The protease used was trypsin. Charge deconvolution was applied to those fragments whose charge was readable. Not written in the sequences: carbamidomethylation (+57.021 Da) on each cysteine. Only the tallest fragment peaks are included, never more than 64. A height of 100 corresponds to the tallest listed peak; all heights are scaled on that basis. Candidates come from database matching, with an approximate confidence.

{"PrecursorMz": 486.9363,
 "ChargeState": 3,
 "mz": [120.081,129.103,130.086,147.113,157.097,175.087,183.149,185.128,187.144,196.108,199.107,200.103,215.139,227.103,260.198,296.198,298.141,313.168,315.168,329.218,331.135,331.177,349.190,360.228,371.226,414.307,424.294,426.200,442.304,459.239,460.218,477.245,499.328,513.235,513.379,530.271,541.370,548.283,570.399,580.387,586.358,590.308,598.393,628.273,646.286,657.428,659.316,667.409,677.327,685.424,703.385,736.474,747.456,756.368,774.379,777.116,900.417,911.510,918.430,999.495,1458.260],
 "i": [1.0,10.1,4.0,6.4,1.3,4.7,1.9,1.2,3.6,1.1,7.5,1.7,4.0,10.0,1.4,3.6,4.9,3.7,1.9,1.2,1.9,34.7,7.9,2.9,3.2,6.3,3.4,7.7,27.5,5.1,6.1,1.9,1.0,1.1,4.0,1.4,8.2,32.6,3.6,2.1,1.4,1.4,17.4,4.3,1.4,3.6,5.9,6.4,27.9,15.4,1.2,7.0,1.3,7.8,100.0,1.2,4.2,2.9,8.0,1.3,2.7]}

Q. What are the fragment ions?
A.
* 147.113 = y1
* 349.190 = y2
* 477.245 = y3
* 548.283 = y4
* 677.327 = y5
* 774.379 = y6
* 918.430 = y8
* 329.218 = b3
* 442.304 = b4
* 541.370 = b5
* 598.393 = b6
* 685.424 = b7
* 911.510 = b9
* 129.103 = y1-H2O
* 130.086 = y1-NH3
* 331.177 = y2-H2O
* 459.239 = y3-H2O
* 460.218 = y3-NH3
* 530.271 = y4-H2O
* 659.316 = y5-H2O
* 756.368 = y6-H2O
* 900.417 = y8-H2O
* 999.495 = y9-H2O
* 424.294 = b4-H2O
* 580.387 = b6-H2O
* 667.409 = b7-H2O
* 414.307 = a4
* 513.379 = a5
* 570.399 = a6
* 657.428 = a7
* 157.097 = internal VG
* 187.144 = internal TI-CO
* 199.107 = internal PE-CO
* 200.103 = internal AQ
* 215.139 = internal TI
* 227.103 = internal PE
* 298.141 = internal PEA
* 426.200 = internal PEAQ
* 628.273 = internal PEAQW[Oxidation]

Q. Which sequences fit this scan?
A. KVTIVGSPEAQW[Oxidation]K (prob. 90%)

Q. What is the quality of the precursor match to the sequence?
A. Calc. m/z 486.9366, error -0.5 ppm.

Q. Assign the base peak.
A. Peak m/z 774.379 -> y6: the last 6 residues (PEAQWK), charge 1+.